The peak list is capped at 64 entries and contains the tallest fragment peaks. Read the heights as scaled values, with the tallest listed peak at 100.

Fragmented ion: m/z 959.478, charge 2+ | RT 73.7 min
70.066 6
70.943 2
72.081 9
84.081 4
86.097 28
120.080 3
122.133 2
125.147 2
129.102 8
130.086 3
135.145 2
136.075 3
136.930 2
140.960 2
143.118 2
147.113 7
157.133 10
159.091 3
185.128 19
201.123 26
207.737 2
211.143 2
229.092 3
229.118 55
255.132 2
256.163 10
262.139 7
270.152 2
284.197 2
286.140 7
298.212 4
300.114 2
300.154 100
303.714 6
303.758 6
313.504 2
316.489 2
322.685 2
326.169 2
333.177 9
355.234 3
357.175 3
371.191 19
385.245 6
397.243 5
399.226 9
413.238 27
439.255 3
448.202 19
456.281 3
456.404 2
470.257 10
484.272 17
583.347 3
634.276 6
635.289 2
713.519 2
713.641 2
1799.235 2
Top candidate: DIAIAVDVASSELWDADK
Reliability: 0.99
Modified residues: none
Chemical formula: C84H132N20O31
Share of listed intensity explained: 77%
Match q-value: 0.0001
Protein match: Enolase (eno, A0A3F3HFR4)
Protein positions: 237-254
Organism: Fructobacillus tropaeoli
Measured neutral mass: 1916.941 Da
Order not fixed by the main ion series: D1-I2, D7-L13
Fragment ions:
70.066 6 none
70.943 2 none
72.081 9 imm(V)
84.081 4 imm(K-NH3)
86.097 28 imm(L/I)
120.080 3 none
122.133 2 none
125.147 2 none
129.102 8 y1-H2O
130.086 3 y1-NH3
135.145 2 none
136.075 3 none
136.930 2 none
140.960 2 none
143.118 2 none
147.113 7 y1
157.133 10 int(IA-CO)
159.091 3 imm(W)
185.128 19 int(IA)
201.123 26 a2
207.737 2 none
211.143 2 none
229.092 3 none
229.118 55 b2
255.132 2 none
256.163 10 int(AIA)
262.139 7 y2
270.152 2 none
284.197 2 int(IAV)
286.140 7 int(AVD)
298.212 4 int(IAI)
300.114 2 none
300.154 100 b3
303.714 6 none
303.758 6 none
313.504 2 none
316.489 2 none
322.685 2 none
326.169 2 none
333.177 9 y3
355.234 3 int(AIAV)
357.175 3 none
371.191 19 none
385.245 6 a4
397.243 5 none
399.226 9 none
413.238 27 b4
439.255 3 none
448.202 19 y4
456.281 3 a5
456.404 2 none
470.257 10 none
484.272 17 b5
583.347 3 b6
634.276 6 y5
635.289 2 none
713.519 2 none
713.641 2 none
1799.235 2 none

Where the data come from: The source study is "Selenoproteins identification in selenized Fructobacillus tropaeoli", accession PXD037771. The origin of the sample is Fructobacillus tropaeoli. Sample conditions: strain: CRL 2034; material: cell-free extract; medium: MRSf; time: 24 h growth; extract: size-exclusion chromatography selenium peak fraction, trypsin digest. Proteolysis was carried out with trypsin. Spectra were recorded on Q Exactive HF using HCD fragmentation.